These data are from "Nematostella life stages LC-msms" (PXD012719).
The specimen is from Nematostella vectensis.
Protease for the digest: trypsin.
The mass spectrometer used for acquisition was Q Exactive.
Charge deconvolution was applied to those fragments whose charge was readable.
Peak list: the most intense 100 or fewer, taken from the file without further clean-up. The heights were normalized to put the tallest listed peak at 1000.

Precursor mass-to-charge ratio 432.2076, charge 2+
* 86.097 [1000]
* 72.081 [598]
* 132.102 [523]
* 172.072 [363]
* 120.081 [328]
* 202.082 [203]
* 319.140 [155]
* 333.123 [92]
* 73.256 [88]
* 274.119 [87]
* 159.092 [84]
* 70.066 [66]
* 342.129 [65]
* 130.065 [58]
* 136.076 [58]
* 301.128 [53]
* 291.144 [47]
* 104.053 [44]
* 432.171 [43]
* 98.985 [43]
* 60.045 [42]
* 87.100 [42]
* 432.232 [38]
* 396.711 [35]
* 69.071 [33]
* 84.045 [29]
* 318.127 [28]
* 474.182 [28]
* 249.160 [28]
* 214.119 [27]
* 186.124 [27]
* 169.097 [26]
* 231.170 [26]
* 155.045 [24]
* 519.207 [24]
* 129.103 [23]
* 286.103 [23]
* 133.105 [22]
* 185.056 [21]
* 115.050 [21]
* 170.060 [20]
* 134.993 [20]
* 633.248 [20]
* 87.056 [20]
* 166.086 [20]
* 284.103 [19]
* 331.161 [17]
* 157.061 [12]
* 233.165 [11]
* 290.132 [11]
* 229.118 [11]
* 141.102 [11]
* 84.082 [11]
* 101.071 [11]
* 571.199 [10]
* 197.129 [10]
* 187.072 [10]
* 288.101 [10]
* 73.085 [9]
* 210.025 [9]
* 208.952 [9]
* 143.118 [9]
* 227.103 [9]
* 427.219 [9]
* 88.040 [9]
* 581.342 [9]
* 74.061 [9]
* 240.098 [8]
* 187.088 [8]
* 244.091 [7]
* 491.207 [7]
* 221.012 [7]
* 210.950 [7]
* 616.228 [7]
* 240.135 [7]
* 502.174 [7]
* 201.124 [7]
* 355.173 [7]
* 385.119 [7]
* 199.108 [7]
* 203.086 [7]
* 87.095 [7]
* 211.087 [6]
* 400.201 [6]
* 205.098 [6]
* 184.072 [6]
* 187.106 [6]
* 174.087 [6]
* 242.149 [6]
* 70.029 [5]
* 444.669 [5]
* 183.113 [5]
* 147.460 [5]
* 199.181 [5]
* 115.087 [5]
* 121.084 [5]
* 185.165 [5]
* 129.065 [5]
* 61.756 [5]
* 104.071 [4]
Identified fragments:
132.102: y1 +I
231.170: y2 +V
202.082: b2 +SN
333.123: b3 +M
519.207: b4 +W
633.248: b5 +N
184.072: b2-H2O
185.056: b2-NH3
502.174: b4-NH3
60.045: a1
174.087: a2
491.207: a4
186.124: internal-NV-CO
214.119: internal-NV
290.132: internal-MW-CO
301.128: internal-WN
318.127: internal-MW
400.201: internal-WNV
432.171: internal-NMW
72.081: Imm-V
86.097: Imm-L/I
87.056: Imm-N
104.053: Imm-M
159.092: Imm-W
73.085: Imm-V M+1
87.100: Imm-L/I M+1
133.105: y1 M+1
203.086: b2 M+1
Candidates:
1. SNMWNVI: fairly confident, 90%
Theoretical neutral mass: 862.4007 Da
Share of listed intensity explained: 59%
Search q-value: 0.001
Protein match: Calponin-homology (CH) domain-containing protein (NEMVEDRAFT_v1g88915, A7RPB8)
Taxon: Nematostella vectensis
Order taken from the database: S1-N2